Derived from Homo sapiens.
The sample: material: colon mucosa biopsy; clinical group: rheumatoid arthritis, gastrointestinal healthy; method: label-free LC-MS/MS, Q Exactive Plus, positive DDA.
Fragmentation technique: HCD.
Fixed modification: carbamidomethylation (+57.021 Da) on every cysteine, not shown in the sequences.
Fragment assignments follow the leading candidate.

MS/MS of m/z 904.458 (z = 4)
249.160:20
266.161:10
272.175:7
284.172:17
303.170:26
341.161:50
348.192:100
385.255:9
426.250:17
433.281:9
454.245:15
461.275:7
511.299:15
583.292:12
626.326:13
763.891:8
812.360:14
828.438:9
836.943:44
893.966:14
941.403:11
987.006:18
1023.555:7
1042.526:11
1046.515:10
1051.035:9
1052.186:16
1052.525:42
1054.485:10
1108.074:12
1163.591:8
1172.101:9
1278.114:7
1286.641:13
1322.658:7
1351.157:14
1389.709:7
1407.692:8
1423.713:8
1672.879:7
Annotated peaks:
284.172: y_2 +HK
511.299: y_4 +VQ
626.326: y_5 +D
1322.658: y_11
1672.879: y_14 +PPR
836.943: y_14++
893.966: y_15++ +N
987.006: y_16++ +W
1051.035: y_17++ +Q
1172.101: y_19++ +EI
1286.641: y_21++ +ND
1351.157: y_22++ +E
1407.692: y_23++ +I
1052.186: y_26+++ +PGW
348.192: b_3 +ALY
461.275: b_4 +I
266.161: y_2-H2O
828.438: y_14-NH3++
1042.526: y_17-NH3++
1163.591: y_19-NH3++
1278.114: y_21-NH3++
433.281: a_4
341.161: int(PGW)
454.245: int(IPGW)
583.292: int(PGWIE)
1052.525: y_26+++ isotope
Proposed sequence: ALYIPGWIENDEIQWNPPRPEINKDDVQHK (highly likely, 90%)
Intensity explained: 74%; Bond coverage: 14 of 29; Protein match: Calcium-activated chloride channel regulator 1 (CLCA1, A8K7I4); Species: Homo sapiens; Neutral mass: 3613.803 Da; Residues the ladder does not order: A1-Y3, P5-W7, N10-D11, E12-I13, P17-R19, P20-D25, V27-Q28, H29-K30